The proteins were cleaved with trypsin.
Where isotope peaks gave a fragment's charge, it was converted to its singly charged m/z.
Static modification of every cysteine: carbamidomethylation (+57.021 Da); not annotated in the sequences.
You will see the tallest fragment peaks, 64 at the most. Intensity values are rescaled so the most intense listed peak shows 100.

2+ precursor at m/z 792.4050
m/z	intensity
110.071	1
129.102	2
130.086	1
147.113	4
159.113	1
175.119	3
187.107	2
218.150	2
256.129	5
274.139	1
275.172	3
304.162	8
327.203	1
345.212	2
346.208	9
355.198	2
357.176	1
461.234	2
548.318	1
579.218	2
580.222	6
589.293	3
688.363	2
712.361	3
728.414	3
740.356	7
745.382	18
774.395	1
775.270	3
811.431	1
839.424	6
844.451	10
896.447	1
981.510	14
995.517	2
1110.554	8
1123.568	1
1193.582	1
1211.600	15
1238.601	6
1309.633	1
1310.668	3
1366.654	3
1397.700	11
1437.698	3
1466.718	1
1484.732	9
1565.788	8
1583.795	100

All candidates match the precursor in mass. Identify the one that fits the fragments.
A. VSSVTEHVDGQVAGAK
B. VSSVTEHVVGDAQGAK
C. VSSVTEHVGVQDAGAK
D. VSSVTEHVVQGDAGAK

C
Ion matches (b and y): 20 for A, 20 for B, 26 for C and 22 for D.

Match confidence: 99%
Peak labels: parent 1583.795 | y8 745.382 | y12 1211.600 | y10 981.510 | y14 1397.700 | y9 844.451 | y4 346.208 | y15 1484.732 | y11 1110.554 | b7 740.356 | b12 1238.601 | b8 839.424 | b3-H2O 256.129 | y1 147.113 | y6 589.293 | y13 1310.668 | y3 275.172 | b14 1366.654 | b15 1437.698 | a7 712.361 | y2 218.150 | b4-H2O 355.198 | b10 995.517 | b2 187.107 | y1-H2O 129.102 | y5 461.234 | y7 688.363 | b3 274.139 | a8 811.431 | a2 159.113 | b9 896.447 | b13 1309.633 | y1-NH3 130.086 | immonium H 110.071 | y15-H2O 1466.718 | b11 1123.568 | y12-H2O 1193.582